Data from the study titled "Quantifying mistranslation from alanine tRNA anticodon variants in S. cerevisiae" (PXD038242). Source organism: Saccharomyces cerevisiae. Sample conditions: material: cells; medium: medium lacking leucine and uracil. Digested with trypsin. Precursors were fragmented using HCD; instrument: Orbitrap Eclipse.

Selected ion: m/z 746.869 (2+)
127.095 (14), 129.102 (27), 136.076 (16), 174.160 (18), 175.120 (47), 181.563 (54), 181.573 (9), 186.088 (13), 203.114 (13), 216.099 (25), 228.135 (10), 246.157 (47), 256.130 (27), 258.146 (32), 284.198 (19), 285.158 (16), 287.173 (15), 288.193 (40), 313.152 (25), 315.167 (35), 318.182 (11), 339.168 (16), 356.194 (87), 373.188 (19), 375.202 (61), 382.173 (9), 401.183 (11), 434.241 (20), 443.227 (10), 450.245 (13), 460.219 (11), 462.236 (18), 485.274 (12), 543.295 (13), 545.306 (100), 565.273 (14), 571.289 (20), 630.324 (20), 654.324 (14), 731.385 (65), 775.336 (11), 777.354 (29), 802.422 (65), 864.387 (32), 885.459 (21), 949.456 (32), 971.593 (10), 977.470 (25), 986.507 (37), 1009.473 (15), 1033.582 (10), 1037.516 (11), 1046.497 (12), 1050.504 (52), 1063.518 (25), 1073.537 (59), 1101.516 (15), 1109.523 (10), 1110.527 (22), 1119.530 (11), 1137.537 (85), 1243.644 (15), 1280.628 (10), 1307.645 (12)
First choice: ANK[Acetyl]STM[Oxidation]AWGLEAR (0.99)
Molecular formula: C63H101N19O21S
Matched intensity: 55%
Bond coverage: 10 of 12
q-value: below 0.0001
Observed mass: 1491.723 Da
Order taken from the database: A1-N2, G9-L10
What each peak is: 175.120 -> y1+, 186.088 -> b2+, 246.157 -> y2+, 258.146 -> int K[Acetyl]S, 285.158 -> int NK[Acetyl], 339.168 -> b3-NH3+, 356.194 -> b3+, 375.202 -> y3+, 443.227 -> b4+, 545.306 -> y5+, 654.324 -> y11++, 731.385 -> y6+, 802.422 -> y7+, 885.459 -> y8-CH4SO+, 949.456 -> y8+, 986.507 -> y9-CH4SO+, 1050.504 -> y9+, 1073.537 -> y10-CH4SO+, 1101.516 -> b10-NH3+, 1119.530 -> y10-H2O+, 1137.537 -> y10+, 1243.644 -> y11-CH4SO+, 1307.645 -> y11+